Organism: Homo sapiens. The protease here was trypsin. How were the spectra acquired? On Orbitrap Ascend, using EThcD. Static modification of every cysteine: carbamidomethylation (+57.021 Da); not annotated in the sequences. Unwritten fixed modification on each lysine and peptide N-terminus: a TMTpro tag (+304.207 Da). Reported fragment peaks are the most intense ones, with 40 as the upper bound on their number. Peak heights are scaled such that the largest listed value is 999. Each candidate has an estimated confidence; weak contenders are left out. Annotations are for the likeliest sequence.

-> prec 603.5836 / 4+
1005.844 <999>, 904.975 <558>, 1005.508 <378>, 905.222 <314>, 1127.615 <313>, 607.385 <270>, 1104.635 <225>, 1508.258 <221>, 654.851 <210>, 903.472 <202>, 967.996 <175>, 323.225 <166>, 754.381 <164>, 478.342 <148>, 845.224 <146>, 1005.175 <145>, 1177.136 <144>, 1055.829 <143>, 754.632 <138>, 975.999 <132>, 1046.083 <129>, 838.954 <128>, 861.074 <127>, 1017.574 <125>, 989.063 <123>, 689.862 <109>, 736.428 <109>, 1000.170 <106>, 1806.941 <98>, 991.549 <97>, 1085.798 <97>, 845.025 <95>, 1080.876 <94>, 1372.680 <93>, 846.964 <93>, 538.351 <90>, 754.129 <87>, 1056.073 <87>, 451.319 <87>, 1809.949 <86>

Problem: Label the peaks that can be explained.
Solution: 1127.62 is c19++; 607.39 is c2; 1104.64 is c7; 654.85 is z13++; 903.47 is y9; 968.00 is z19++; 478.34 is c1; 976.00 is y19++; 1046.08 is c18++; 838.95 is z17++; 1017.57 is c17++; 989.06 is c16++; 736.43 is c3; 1806.94 is z18+H; 991.55 is c6; 846.96 is y17++

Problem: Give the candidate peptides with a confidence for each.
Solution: REEAPSLRPAPPPISGGGYR 99%

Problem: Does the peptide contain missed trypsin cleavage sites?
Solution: 1: after R1.

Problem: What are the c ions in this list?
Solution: c1, c2, c3, c6, c7, c16, c17, c18 and c19.